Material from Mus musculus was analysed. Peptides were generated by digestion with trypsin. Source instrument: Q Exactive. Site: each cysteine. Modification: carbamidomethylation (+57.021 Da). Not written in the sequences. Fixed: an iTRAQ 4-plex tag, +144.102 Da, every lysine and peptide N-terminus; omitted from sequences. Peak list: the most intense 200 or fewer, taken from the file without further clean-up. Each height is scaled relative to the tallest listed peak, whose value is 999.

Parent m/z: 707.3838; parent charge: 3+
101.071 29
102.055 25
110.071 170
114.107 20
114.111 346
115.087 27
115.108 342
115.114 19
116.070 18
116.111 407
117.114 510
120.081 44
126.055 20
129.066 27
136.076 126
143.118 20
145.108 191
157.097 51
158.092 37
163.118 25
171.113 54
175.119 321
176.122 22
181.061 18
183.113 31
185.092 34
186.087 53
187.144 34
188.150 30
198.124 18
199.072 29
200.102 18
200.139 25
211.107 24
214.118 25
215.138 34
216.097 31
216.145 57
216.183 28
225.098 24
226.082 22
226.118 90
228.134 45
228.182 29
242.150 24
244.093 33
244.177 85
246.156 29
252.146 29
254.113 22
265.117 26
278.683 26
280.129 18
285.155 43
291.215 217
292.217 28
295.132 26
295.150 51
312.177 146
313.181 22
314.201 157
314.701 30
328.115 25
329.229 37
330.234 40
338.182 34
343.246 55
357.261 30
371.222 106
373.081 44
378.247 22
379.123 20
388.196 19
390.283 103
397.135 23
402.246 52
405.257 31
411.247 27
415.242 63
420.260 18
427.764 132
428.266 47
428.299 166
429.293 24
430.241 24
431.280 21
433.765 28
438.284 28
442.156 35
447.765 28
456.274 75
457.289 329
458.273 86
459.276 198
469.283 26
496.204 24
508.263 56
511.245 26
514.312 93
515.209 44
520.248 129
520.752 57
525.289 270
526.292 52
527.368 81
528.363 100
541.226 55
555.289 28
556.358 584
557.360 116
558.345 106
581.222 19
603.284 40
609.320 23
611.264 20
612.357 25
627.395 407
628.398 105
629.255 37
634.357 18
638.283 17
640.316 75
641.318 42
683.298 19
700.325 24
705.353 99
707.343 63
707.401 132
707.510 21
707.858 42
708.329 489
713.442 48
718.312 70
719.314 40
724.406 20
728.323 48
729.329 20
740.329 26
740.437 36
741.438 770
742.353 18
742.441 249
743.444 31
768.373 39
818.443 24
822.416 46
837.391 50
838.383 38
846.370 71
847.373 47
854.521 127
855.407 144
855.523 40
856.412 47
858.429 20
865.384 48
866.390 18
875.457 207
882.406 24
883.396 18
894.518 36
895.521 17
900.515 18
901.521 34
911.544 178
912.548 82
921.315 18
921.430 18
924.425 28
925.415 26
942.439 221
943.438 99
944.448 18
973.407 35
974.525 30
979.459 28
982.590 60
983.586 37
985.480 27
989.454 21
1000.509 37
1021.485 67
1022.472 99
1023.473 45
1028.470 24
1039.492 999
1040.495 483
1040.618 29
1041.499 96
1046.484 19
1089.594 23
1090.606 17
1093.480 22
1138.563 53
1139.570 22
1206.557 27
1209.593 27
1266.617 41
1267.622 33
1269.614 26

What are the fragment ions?
1039.492 y9; 741.438 b6; 556.358 b4; 117.114 tag reporter; 1040.495 y9 iso1; 116.111 tag reporter; 627.395 b5; 114.111 tag reporter; 115.108 tag reporter; 457.289 b3; 175.119 y1; 525.289 y4; 742.441 b6 iso1; 942.439 y8; 145.108 whole tag; 911.544 b8; 110.071 immonium H; 312.177 y2; 855.407 y7; 520.248 y9 2+; 854.521 b7; 557.360 b4 iso1; 628.398 b5 iso1; 528.363 a4; 1022.472 y9-NH3; 943.438 y8 iso1; 1041.499 y9 iso2; 244.177 b1; 912.548 b8 iso1; 640.316 y5; 1021.485 y9-H2O; 520.752 y9 2+ iso1; 508.263 y4-NH3; 343.246 b2; 171.113 internal VA; 186.087 internal AN; 1138.563 y10; 526.292 y4 iso1; 295.150 y2-NH3; 157.097 internal PS-CO; 837.391 y7-H2O; 713.442 a6; 856.412 y7 iso1; 1023.473 y9-NH3 iso1; 228.134 internal NL; 515.209 internal PSSQD; 285.155 internal NVA; 641.318 y5 iso1; 1266.617 y12; 855.523 b7 iso1; 768.373 y6; 838.383 y7-NH3; 629.255 internal PSSQDN; 158.092 y1-NH3; 894.518 b8-NH3; 185.092 internal PS; 1267.622 y12 iso1; 244.093 internal QD; 216.097 internal SQ; 743.444 b6 iso2; 101.071 immonium Q; 555.289 y16 3+; 924.425 y8-H2O; 216.183 a1; 1209.593 y11; 411.247 y3; 129.066 internal GA; 925.415 y8-NH3; 511.245 y9-H2O 2+; 214.118 internal VN; 200.139 internal NL-CO; 429.293 a3; 242.150 internal LGA; 313.181 y2 iso1; 1139.570 y10 iso1; 176.122 y1 iso1; 143.118 internal VA-CO; 724.406 b6-NH3; 114.107 tag reporter; 115.114 tag reporter; 944.448 y8 iso2; 895.521 b8-NH3 iso1

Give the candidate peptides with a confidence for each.
VVNVANLGAVPSSQDNVHR
Certainty: 99%